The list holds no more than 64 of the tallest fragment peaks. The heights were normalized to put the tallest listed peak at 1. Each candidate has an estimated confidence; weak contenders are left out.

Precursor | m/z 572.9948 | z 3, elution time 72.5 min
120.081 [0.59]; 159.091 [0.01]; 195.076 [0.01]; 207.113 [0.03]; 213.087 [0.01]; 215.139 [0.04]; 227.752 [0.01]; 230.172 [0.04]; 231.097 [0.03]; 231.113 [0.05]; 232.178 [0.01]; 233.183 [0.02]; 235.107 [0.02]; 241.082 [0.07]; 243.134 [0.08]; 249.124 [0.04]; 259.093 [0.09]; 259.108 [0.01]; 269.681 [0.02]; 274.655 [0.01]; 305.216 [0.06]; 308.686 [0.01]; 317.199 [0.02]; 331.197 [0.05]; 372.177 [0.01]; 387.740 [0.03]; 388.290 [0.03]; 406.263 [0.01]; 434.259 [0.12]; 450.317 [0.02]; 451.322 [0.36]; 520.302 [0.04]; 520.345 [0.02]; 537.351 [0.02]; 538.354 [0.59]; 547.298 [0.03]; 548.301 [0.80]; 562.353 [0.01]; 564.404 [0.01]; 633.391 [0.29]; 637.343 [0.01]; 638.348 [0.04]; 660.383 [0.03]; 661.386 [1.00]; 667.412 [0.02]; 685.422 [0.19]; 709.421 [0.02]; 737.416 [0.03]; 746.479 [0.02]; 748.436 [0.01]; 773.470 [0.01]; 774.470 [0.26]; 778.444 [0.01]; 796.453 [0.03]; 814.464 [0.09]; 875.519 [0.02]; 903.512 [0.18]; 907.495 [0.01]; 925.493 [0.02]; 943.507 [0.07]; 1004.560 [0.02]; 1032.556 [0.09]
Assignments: 120.081 is immonium F | 207.113 is int FS-CO | 215.139 is int LE-CO | 231.097 is int EE-CO | 235.107 is int FS | 241.082 is int EE-H2O | 243.134 is int LE | 259.093 is int EE | 269.681 is y2++ | 305.216 is intact tag | 372.177 is int LEE | 406.263 is a1 | 434.259 is b1 | 451.322 is y1 | 520.302 is a2 | 520.345 is y2-H2O | 538.354 is y2 | 548.301 is b2 | 633.391 is a3 | 661.386 is b3 | 667.412 is y3-H2O | 685.422 is y3 | 746.479 is a4 | 774.470 is b4 | 796.453 is y4-H2O | 814.464 is y4 | 875.519 is a5 | 903.512 is b5 | 925.493 is y5-H2O | 943.507 is y5 | 1004.560 is a6 | 1032.556 is b6
Likeliest peptide: [+304.2071]-ENILEEFSK[+304.2071], 0.99
Formula: C65[13C]14H127N13[15N]4O24
Calculated mass: 1715.9591 Da
Mass error: +2.0 ppm
Intensity explained: 89%
Backbone bonds with an ion: 8 of 8
Protein: Heterogeneous nuclear ribonucleoprotein R (HNRNPR, O43390)

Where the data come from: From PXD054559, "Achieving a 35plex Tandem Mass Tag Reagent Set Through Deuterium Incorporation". The sample material stems from Homo sapiens. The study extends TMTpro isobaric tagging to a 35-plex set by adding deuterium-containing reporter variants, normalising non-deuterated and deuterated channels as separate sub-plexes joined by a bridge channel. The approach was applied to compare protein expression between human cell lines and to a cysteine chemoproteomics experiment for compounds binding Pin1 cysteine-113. The sample: material: cells. The peptides come from proteins digested with trypsin. Ion dissociation was performed by HCD.